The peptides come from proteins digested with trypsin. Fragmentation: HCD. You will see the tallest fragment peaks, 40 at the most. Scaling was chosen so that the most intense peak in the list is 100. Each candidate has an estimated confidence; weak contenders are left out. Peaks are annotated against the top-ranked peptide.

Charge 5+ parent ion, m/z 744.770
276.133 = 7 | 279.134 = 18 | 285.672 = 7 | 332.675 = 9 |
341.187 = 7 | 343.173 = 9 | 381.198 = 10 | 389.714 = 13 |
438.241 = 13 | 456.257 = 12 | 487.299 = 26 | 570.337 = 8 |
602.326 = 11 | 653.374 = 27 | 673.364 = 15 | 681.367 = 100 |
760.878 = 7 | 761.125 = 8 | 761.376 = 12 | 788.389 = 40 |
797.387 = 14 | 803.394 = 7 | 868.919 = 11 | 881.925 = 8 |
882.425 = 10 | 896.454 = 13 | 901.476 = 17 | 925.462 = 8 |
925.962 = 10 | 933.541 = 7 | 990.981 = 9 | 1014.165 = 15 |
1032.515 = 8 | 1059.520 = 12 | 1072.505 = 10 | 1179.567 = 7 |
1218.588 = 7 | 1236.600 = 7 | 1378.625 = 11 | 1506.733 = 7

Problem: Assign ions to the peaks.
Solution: 487.299 -> y4, 602.326 -> y5, 673.364 -> y6, 788.389 -> y7, 901.476 -> y8, 1032.515 -> y9, 1218.588 -> y10, 1378.625 -> y11, 1506.733 -> y12, 803.394 -> y13^2+, 868.919 -> y14^2+, 925.462 -> y15^2+, 990.981 -> y16^2+, 1072.505 -> y17^2+, 1179.567 -> y19^2+, 343.173 -> b3, 456.257 -> b4, 681.367 -> b6, 341.187 -> b6^2+, 389.714 -> b7^2+, 438.241 -> b8^2+, 332.675 -> b6-NH3^2+, 381.198 -> b7-NH3^2+, 653.374 -> a6, 925.962 -> y15^2+ M+1

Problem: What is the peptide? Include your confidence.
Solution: GERLPQPPIC(+57.02)TIDVYMIMVKC(+57.02)WMIDADSRPK
Certainty: confident
Next best: none in contention

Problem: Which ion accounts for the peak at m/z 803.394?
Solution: The m/z 803.394 peak is y13^2+, meaning the last 13 residues (VKCWMIDADSRPK), charge 2+.

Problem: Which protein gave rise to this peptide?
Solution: Epidermal growth factor receptor (EGFR, P00533), residues 930 to 960.

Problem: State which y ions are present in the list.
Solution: y4, y5, y6, y7, y8, y9, y10, y11, y12, y13, y14, y15, y16, y17 and y19.